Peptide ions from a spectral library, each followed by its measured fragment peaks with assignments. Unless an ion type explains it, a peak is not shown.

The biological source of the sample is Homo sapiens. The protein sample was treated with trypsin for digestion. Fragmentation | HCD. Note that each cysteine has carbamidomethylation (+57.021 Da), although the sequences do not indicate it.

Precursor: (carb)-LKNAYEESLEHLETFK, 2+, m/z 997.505
110.071	20	Imm-H
129.102	99	a1
130.086	17	y1-NH3
136.076	28	Imm-Y
147.113	39	y1
158.093	26	NA-CO internal
186.087	31	NA internal
251.149	12	HL internal
268.166	59	b2-NH3
276.170	15	y2-H2O
285.192	100	b2
294.181	31	y2
349.151	32	NAY internal
380.193	32	LEH internal
382.208	61	b3-NH3
395.229	39	y3
399.235	62	b3
422.156	13	YEE internal
453.246	34	b4-NH3
470.274	23	b4
506.258	16	y4-H2O
524.272	35	y4
637.356	56	y5
774.416	99	y6
903.460	38	y7
1016.536	35	y8
1103.571	54	y9
1214.615	16	y10-H2O
1232.619	54	y10
1361.658	61	y11
1524.715	39	y12
1595.751	14	y13
1596.757	17	y13 13C
1709.798	18	y14
1710.802	32	y14 13C
How sure: confident, 99%

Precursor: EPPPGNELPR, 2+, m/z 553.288
175.119	30	y1
199.108	16	a2
209.093	48	b2-H2O
226.083	6	NE-H2O internal
244.095	4	NE internal
272.172	35	y2
306.145	7	b3-H2O
366.177	5	PPGN internal
391.713	24	y7++
431.726	19	y8-NH3++
440.239	100	y8++
488.765	13	y9++
497.271	6	y4-NH3
514.298	5	y4
685.364	17	y6
782.416	78	y7
879.473	72	y8
How sure: confident, 99%

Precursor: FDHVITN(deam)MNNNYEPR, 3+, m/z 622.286
102.056	16	Imm-E
104.054	35	Imm-M
110.073	52	Imm-H
120.082	34	Imm-F
136.077	60	Imm-Y
175.121	32	y1
197.130	7	IT-H2O internal
209.141	9	HV-CO internal
215.141	7	IT internal
217.084	9	TN(deam) internal
229.095	6	NN internal
237.137	37	HV internal
255.147	15	y2-NH3
272.174	100	y2
400.165	34	b3
401.218	23	y3
471.240	10	a4
499.234	38	b4
564.282	41	y4
612.320	25	b5
661.299	8	y5-NH3
678.327	27	y5
695.357	8	b6-H2O
713.367	10	b6
775.346	11	y6-NH3
792.370	19	y6
810.386	7	b7-H2O
828.398	20	b7
889.386	13	y7-NH3
906.416	15	y7
959.436	12	b8
1073.484	5	b9
How sure: confident, 99%